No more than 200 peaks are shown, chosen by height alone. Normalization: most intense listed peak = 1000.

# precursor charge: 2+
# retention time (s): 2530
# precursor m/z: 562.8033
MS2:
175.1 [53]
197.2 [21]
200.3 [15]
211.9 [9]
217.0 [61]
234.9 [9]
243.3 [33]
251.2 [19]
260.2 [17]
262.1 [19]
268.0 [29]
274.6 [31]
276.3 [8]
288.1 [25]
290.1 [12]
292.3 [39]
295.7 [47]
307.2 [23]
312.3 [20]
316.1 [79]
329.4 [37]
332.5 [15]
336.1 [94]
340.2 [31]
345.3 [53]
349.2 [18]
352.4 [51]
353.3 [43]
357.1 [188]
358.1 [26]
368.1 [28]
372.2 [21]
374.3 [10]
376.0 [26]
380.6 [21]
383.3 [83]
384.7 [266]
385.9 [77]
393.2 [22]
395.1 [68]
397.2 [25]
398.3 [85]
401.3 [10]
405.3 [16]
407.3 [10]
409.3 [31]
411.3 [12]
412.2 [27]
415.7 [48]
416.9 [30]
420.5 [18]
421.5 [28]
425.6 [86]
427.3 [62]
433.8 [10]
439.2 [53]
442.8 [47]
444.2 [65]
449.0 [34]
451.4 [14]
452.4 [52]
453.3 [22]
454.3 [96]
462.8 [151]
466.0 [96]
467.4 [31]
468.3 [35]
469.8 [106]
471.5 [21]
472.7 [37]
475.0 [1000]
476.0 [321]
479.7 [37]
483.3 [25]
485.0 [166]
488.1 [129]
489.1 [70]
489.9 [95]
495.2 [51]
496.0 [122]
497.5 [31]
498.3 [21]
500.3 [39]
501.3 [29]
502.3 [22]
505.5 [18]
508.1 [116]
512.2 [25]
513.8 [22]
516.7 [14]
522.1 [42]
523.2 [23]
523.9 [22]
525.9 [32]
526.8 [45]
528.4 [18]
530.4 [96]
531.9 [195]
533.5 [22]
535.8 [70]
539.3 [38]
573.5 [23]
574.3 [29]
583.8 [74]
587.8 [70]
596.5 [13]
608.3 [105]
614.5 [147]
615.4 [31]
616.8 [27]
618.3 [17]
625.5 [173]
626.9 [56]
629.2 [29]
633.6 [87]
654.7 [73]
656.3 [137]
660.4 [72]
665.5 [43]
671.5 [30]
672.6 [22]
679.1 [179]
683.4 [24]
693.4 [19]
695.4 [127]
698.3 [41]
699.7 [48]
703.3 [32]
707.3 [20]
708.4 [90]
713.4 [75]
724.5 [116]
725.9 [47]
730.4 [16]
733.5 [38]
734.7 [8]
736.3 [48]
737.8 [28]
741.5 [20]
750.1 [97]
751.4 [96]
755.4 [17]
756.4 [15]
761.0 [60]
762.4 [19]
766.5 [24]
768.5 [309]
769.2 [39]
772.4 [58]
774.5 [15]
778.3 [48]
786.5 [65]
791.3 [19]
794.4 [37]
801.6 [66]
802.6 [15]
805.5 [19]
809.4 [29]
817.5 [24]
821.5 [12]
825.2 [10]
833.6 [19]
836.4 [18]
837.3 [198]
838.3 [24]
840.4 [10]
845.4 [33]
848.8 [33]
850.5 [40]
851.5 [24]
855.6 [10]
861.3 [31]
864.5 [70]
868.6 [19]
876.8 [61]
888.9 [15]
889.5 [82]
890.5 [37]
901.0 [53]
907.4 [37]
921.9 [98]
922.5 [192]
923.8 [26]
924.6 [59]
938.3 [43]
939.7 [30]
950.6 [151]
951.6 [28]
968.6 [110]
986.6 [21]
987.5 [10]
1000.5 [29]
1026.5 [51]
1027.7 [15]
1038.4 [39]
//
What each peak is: 175.1 = y1 +R, 614.5 = y6, 671.5 = y7 +G, 768.5 = y8 +P, 924.6 = y9 +R, 357.1 = b3 +C[Pyro-carbamidomethyl]GR, 454.3 = b4 +P, 625.5 = b7 +GGG, 724.5 = b8 +V, 837.3 = b9 +L, 950.6 = b10 +L, 383.3 = y3-18, 340.2 = b3-17, 608.3 = b7-17, 358.1 = b3 M+1, 615.4 = y6 M+1, 838.3 = b9 M+1, 951.6 = b10 M+1
Ranked matches:
#1 C[Pyro-carbamidomethyl]GRPGGGVLLR 0.75
#2 something else 0.25

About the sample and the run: The biological material was derived from Homo sapiens. The sample: material: blood plasma, immunodepleted of 14 abundant proteins. Digestion: trypsin. Instrument: LTQ Orbitrap Elite; fragmentation: CID. MS2 resolution: low (0.5 m/z tolerance).